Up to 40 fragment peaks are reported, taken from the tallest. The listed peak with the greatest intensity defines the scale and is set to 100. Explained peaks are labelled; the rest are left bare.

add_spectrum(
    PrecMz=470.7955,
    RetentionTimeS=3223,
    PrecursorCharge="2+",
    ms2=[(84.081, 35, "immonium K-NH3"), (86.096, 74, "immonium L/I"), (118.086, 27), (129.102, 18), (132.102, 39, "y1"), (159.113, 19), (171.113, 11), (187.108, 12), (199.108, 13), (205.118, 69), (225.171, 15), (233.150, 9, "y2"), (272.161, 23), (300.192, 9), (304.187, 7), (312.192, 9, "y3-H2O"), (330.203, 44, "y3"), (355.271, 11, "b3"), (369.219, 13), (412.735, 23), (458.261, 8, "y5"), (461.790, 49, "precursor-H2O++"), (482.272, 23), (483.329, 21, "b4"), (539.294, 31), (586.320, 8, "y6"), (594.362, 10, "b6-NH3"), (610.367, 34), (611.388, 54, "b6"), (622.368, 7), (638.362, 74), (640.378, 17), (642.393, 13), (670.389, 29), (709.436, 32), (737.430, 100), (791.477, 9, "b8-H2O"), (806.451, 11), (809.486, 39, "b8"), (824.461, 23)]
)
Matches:
1) KLIQGAPTI (secure)
Error: +1.2 ppm
Explained intensity: 39%
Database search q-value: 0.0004
Protein: Insulin-like growth factor-binding protein 2 (IGFBP2, P18065)
Stretches of unproven order: K1-I3, G5-A6

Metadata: The sample was taken from Homo sapiens. Sample details: run type: fraction series; strain: SK-N-MC expressing HLA-A*02:01; material: cells; health: Ewing sarcoma; treatment: interferon gamma; dose: 100 IU/mL; time: 24 h; extract: HLA class I peptides (bb7.2 immunoprecipitation); fraction: 8. These peptides were analyzed without prior protease digestion. Fragmentation was carried out by HCD, with Orbitrap Fusion as the instrument.